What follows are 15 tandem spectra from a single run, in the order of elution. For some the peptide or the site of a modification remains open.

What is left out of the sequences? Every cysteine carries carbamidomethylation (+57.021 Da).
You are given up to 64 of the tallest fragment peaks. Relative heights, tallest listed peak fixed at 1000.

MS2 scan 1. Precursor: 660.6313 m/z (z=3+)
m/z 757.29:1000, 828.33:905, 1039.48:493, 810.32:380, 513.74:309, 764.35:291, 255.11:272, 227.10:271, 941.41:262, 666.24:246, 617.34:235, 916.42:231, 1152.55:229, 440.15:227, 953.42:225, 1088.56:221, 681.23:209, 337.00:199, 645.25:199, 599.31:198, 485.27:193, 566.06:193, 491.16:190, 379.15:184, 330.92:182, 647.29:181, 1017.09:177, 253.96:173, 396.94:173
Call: QHAM[+15.9949]DSAALSSTM[+15.9949]NEVQK
Chance of being right: 60%
Runners-up: anything else (prob. 40%)
Measured neutral mass: 1978.872 Da
Annotated peaks:
379.15 → b7²⁺
485.27 → y4-H2O
599.31 → y5-H2O
757.29 → b7
764.35 → y6
810.32 → b8-H2O
828.33 → b8
941.41 → b9
1039.48 → y9
1152.55 → y10

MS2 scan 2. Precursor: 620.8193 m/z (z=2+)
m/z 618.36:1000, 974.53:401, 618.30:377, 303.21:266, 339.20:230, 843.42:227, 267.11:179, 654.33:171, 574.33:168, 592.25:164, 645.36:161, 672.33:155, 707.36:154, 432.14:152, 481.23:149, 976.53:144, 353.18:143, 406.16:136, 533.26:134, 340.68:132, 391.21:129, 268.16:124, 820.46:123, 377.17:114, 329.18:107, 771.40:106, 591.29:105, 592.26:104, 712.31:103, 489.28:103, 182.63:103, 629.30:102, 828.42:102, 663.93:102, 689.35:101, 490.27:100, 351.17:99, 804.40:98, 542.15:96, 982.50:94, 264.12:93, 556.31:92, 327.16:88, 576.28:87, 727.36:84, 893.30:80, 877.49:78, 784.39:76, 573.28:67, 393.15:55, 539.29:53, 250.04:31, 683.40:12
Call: EHPGIAFGEVGK
Chance of being right: 90%
Modifications: none
Molecular formula: C56H85N15O17
Theoretical neutral mass: 1239.6248 Da
Precursor error: -0.6 ppm
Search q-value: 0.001
Measured neutral mass: 1239.624 Da
Annotated peaks:
267.11 → b2
303.21 → y3
689.35 → y7-H2O
707.36 → y7
820.46 → y8
877.49 → y9
974.53 → y10

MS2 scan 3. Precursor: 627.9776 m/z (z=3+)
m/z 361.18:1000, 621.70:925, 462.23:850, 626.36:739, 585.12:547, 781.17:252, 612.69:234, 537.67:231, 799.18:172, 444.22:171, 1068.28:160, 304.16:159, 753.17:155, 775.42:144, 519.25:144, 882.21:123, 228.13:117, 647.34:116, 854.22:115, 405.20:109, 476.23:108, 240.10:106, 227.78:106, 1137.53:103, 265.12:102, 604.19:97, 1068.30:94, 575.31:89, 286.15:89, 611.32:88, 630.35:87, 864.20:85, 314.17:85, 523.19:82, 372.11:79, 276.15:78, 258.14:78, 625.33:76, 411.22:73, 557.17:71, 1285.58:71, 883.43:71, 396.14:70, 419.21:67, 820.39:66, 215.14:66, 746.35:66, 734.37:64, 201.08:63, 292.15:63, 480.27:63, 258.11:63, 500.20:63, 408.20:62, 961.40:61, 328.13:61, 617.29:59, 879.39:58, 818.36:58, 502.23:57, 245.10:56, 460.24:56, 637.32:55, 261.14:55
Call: VQQLQHDEESLVAEEK
Chance of being right: 90%
Modifications: none
Molecular formula: C79H128N22O31
Theoretical neutral mass: 1880.9116 Da
Precursor error: -0.3 ppm
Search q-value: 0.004
Measured neutral mass: 1880.911 Da
Annotated peaks:
228.13 → b2
258.14 → y2-H2O
276.15 → y2
444.22 → y8-NH3²⁺
476.23 → y4
575.31 → y5
775.42 → y7
1285.58 → y11

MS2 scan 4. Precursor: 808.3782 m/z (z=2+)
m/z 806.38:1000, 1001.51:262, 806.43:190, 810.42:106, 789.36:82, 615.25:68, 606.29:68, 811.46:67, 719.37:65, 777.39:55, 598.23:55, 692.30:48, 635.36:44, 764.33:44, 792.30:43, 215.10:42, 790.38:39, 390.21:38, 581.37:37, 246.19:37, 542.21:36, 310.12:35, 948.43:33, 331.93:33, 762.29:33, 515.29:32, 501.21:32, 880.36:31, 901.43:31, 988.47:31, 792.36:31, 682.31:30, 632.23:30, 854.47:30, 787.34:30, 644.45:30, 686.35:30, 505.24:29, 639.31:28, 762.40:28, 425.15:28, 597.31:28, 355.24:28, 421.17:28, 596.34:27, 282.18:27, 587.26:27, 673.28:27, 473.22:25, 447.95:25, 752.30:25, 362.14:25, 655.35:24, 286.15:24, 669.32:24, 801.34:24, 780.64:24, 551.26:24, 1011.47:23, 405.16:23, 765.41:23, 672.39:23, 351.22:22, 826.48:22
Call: WADQNPNALTDSQR
Chance of being right: 90%
Modifications: none
Molecular formula: C67H102N22O25
Theoretical neutral mass: 1614.7386 Da
Precursor error: +2.0 ppm
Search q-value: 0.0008
Measured neutral mass: 1614.742 Da
Annotated peaks:
286.15 → y2-NH3
390.21 → y3
473.22 → a4
501.21 → b4
505.24 → y4
598.23 → b5-NH3
606.29 → y5
615.25 → b5
719.37 → y6
880.36 → b8-NH3
1001.51 → y9

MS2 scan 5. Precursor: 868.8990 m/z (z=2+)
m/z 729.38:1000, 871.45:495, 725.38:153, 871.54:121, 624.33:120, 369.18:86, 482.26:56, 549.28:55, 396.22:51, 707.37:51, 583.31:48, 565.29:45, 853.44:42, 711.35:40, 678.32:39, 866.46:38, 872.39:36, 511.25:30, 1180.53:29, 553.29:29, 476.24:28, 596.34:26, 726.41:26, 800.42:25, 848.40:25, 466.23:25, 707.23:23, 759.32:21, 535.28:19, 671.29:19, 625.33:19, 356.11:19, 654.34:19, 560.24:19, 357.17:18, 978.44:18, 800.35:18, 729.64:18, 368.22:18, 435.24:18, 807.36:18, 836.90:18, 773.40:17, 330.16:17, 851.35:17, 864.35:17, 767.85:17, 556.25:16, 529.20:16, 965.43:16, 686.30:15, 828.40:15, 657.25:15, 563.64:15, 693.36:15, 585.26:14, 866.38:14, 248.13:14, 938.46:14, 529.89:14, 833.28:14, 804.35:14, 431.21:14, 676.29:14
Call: LAQDENQM[+15.9949]LENM[+15.9949]LR
Chance of being right: 90%
Modifications: oxidation on M8 and oxidation on M12
Molecular formula: C69H117N21O27S2
Theoretical neutral mass: 1735.7869 Da
Precursor error: -2.0 ppm
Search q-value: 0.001
Measured neutral mass: 1735.783 Da
Annotated peaks:
435.24 → y3
549.28 → y4
671.29 → b6
678.32 → y5
773.40 → y6-H2O
836.90 → p-CH4SO²⁺
938.46 → y7
1180.53 → y9

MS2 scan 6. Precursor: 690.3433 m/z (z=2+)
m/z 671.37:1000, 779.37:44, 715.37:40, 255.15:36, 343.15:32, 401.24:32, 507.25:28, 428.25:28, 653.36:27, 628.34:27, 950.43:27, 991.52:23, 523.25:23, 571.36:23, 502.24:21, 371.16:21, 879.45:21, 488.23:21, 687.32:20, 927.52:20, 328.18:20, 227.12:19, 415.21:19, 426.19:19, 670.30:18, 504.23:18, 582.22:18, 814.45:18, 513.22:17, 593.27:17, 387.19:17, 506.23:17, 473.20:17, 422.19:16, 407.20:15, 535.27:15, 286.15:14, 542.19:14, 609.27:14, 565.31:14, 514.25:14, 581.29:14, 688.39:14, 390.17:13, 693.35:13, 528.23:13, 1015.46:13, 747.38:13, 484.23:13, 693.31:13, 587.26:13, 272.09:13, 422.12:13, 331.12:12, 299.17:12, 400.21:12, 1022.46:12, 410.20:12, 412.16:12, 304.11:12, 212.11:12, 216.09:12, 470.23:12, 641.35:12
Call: DSSVLVSVSSPM[+15.9949]R
Chance of being right: 90%
Modifications: oxidation on M12
Molecular formula: C56H98N16O22S
Theoretical neutral mass: 1378.6762 Da
Precursor error: -3.0 ppm
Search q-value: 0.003
Measured neutral mass: 1378.672 Da
Annotated peaks:
272.09 → b3-H2O
371.16 → b4-H2O
488.23 → y4-H2O
502.24 → b5
506.23 → y4
593.27 → y5
628.34 → y6-CH4SO
715.37 → y7-CH4SO
779.37 → y7
927.52 → y9-CH4SO
991.52 → y9

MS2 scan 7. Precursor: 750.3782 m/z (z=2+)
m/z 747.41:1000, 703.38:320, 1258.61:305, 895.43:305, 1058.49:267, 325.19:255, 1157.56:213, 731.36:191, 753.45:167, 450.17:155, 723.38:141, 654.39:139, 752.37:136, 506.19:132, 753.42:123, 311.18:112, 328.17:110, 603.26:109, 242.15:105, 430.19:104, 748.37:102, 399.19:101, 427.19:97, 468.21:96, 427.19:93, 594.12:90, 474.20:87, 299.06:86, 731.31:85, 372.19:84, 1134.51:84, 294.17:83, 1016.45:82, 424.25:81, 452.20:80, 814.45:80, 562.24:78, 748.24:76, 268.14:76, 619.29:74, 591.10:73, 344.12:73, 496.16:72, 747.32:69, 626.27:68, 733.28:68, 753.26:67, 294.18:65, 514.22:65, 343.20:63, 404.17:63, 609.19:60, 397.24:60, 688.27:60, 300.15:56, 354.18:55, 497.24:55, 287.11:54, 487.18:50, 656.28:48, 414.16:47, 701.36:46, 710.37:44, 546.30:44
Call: IQTVYGDSGLQYR
Chance of being right: 90%
Modifications: none
Molecular formula: C66H102N18O22
Theoretical neutral mass: 1498.7416 Da
Precursor error: +0.2 ppm
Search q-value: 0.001
Measured neutral mass: 1498.742 Da
Annotated peaks:
242.15 → b2
325.19 → b3-H2O
343.20 → b3
424.25 → b4-H2O
723.38 → y6
895.43 → y8
1058.49 → y9
1157.56 → y10
1258.61 → y11

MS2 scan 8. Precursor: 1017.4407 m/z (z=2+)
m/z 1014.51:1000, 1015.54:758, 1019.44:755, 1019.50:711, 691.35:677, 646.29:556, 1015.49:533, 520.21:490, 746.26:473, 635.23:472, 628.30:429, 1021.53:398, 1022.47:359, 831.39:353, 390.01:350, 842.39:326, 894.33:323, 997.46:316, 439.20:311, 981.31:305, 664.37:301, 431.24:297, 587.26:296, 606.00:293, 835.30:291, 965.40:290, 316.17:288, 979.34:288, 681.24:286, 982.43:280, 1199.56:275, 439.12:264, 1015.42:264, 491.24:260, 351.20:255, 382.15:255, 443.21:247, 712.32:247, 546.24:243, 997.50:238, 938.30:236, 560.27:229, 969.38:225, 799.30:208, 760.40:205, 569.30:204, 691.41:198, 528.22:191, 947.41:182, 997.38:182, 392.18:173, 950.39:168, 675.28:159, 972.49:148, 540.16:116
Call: EKM[+15.9949]DDAEFYESLEQQR
Chance of being right: 90%
Modifications: oxidation on M3
Molecular formula: C85H128N22O34S
Theoretical neutral mass: 2032.8684 Da
Precursor error: -0.8 ppm
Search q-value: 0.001
Measured neutral mass: 2032.867 Da
Annotated peaks:
431.24 → y3
520.21 → b4
560.27 → y4
635.23 → b5
760.40 → y6
835.30 → b7
1199.56 → y9

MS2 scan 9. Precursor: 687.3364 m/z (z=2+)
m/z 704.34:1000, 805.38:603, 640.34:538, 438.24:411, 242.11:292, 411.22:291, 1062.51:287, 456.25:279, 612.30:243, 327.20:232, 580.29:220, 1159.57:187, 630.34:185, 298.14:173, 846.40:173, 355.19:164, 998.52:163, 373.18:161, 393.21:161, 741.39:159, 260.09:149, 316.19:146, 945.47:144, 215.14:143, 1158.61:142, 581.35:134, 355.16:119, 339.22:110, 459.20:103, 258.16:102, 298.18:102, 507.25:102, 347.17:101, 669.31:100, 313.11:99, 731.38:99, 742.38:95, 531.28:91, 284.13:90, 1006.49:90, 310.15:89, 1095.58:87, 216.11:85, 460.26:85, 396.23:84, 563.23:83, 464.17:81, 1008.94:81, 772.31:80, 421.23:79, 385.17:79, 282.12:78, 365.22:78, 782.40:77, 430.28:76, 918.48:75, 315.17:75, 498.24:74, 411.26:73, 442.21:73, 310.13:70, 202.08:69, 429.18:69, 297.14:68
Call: DVPGSLTPM[+15.9949]LGDR
Chance of being right: 90%
Modifications: oxidation on M9
Molecular formula: C57H96N16O21S
Theoretical neutral mass: 1372.6657 Da
Precursor error: -5.4 ppm
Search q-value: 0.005
Measured neutral mass: 1372.658 Da
Annotated peaks:
242.11 → internal-PGS
347.17 → y3
456.25 → internal-PGSLT
460.26 → y4
580.29 → y11²⁺
640.34 → y6-CH4SO
704.34 → y6
805.38 → y7
918.48 → y8
998.52 → y10-CH4SO
1062.51 → y10
1095.58 → y11-CH4SO
1159.57 → y11

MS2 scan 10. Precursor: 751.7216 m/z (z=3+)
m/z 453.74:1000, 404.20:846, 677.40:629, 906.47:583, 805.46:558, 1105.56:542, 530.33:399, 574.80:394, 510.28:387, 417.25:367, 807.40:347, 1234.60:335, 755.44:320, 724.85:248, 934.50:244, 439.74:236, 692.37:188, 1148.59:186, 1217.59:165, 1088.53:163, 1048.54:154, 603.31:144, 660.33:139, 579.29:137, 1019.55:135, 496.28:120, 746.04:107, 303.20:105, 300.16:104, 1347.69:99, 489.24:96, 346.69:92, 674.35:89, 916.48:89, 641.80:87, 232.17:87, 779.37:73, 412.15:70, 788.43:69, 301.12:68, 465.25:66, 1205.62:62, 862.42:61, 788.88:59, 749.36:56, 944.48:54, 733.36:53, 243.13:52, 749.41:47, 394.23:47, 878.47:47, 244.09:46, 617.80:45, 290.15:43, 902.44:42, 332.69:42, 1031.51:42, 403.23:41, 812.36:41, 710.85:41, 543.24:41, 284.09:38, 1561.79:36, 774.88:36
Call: TLSVASETNPHPIDQLLFDR
Chance of being right: 50%
Runners-up: anything else (prob. 50%)
Measured neutral mass: 2252.143 Da
Annotated peaks:
290.15 → y2
453.74 → y7²⁺
510.28 → y8²⁺
617.80 → b12²⁺
674.35 → b13²⁺
746.04 → p-NH3³⁺
906.47 → y7
1019.55 → y8
1031.51 → b19-NH3²⁺
1217.59 → b12-NH3
1234.60 → b12
1347.69 → b13

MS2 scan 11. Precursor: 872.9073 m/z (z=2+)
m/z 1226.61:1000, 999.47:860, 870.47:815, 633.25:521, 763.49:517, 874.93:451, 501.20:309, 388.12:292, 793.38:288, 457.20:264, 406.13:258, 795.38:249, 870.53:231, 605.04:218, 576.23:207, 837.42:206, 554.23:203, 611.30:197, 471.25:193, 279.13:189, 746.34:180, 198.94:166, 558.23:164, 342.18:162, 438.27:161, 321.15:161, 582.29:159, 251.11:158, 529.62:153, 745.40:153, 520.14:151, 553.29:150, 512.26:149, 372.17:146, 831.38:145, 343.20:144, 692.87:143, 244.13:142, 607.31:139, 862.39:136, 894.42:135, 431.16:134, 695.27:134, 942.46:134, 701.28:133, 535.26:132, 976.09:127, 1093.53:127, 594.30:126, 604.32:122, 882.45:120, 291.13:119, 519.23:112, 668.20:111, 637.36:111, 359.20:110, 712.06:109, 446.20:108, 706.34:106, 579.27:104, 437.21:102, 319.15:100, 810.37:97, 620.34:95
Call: [+42.0106]-M[+15.9949]ESLGGIGFSNTSSATK
Chance of being right: 99%
Modifications: acetylation on the N-terminus and oxidation on M1
Molecular formula: C72H117N19O29S
Theoretical neutral mass: 1743.7985 Da
Precursor error: +0.9 ppm
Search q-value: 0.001
Measured neutral mass: 1743.800 Da
Annotated peaks:
388.12 → b3-H2O
406.13 → b3
501.20 → b4-H2O
558.23 → b5-H2O
576.23 → b5
594.30 → y6
633.25 → b6
746.34 → b7
795.38 → y8
942.46 → y9
999.47 → y10
1226.61 → y13

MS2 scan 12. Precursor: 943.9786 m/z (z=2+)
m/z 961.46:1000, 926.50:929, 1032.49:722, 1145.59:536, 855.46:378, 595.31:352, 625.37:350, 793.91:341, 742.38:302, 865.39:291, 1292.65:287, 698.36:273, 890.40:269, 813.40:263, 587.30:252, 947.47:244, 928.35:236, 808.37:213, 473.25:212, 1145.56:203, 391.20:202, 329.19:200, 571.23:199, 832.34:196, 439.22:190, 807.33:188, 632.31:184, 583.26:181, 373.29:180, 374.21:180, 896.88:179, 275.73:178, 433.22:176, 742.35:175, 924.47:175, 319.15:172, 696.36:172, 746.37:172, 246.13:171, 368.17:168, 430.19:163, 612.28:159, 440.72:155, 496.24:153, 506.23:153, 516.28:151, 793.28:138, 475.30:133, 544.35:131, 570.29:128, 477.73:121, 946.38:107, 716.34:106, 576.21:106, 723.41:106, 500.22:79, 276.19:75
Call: ATEPPVFLAPSSISEDAR
Chance of being right: 90%
Modifications: none
Molecular formula: C83H131N21O29
Theoretical neutral mass: 1885.9422 Da
Precursor error: +0.3 ppm
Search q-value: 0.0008
Measured neutral mass: 1885.943 Da
Annotated peaks:
496.24 → b5
595.31 → b6
625.37 → internal-PPVFLA
696.36 → y13²⁺
742.38 → b7
855.46 → b8
926.50 → b9
961.46 → y9
1032.49 → y10
1145.59 → y11
1292.65 → y12

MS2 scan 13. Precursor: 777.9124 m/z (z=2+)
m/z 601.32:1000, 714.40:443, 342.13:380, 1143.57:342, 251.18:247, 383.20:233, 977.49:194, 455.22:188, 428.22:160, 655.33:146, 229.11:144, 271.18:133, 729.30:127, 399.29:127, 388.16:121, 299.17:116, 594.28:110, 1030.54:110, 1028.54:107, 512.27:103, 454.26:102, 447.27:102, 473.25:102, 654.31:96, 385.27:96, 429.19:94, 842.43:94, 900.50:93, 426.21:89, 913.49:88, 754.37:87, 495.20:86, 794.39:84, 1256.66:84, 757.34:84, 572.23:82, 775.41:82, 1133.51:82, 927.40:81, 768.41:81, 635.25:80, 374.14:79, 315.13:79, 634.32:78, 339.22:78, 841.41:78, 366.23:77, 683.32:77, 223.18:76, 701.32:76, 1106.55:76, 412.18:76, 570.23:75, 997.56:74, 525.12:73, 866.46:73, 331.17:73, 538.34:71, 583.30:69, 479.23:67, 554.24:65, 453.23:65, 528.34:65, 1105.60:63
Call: GAAVLDQWIPDEIK
Chance of being right: 90%
Modifications: none
Molecular formula: C71H111N17O22
Theoretical neutral mass: 1553.8090 Da
Precursor error: +0.8 ppm
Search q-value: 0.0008
Measured neutral mass: 1553.810 Da
Annotated peaks:
271.18 → a4
299.17 → b4
342.13 → internal-PDE
583.30 → y5-H2O
601.32 → y5
655.33 → b7
714.40 → y6
841.41 → b8
900.50 → y7
1028.54 → y8
1143.57 → y9
1256.66 → y10

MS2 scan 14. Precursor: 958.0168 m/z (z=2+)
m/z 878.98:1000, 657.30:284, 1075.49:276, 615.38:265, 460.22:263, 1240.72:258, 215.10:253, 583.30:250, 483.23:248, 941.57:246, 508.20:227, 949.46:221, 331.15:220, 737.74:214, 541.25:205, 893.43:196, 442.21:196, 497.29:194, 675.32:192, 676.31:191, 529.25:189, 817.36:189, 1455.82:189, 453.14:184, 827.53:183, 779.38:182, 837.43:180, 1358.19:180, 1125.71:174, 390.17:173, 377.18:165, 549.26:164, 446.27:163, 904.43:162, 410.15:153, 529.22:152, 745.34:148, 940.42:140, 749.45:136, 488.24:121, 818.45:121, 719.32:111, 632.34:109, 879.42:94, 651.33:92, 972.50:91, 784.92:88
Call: GTPGFSGADLANLVNVAALK
Chance of being right: 90%
Modifications: none
Molecular formula: C85H139N23O27
Theoretical neutral mass: 1914.0211 Da
Precursor error: -1.1 ppm
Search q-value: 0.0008
Measured neutral mass: 1914.019 Da
Annotated peaks:
442.21 → b5-H2O
460.22 → b5
529.25 → b6-H2O
615.38 → y6
657.30 → b8-H2O
675.32 → b8
827.53 → y8
878.98 → y18²⁺
941.57 → y9
1125.71 → y11
1240.72 → y12
1455.82 → y15

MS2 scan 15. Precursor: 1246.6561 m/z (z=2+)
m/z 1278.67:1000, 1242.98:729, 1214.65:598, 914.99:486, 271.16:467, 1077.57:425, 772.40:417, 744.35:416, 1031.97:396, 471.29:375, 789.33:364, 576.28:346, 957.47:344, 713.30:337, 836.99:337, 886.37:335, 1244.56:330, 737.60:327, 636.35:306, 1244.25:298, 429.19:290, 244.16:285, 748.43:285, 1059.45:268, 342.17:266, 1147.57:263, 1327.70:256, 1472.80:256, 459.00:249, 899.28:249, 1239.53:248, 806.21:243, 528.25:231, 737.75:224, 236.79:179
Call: AFFGLVLGSEGSLPEFEQIQVPK
Chance of being right: 60%
Runners-up: anything else (prob. 40%)
Measured neutral mass: 2491.298 Da
Annotated peaks:
244.16 → y2
471.29 → y4
744.35 → internal-PEFEQI
748.43 → b7
1147.57 → b12-H2O
1214.65 → y10
1278.67 → b13
1327.70 → y11

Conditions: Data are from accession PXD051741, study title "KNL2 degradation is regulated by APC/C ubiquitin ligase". The material is from Arabidopsis thaliana. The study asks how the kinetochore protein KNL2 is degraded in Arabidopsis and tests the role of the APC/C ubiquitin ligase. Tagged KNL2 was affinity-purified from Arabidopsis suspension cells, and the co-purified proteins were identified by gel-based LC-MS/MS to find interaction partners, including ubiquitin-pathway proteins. Digestion of the proteins employed trypsin. Instrument | maXis.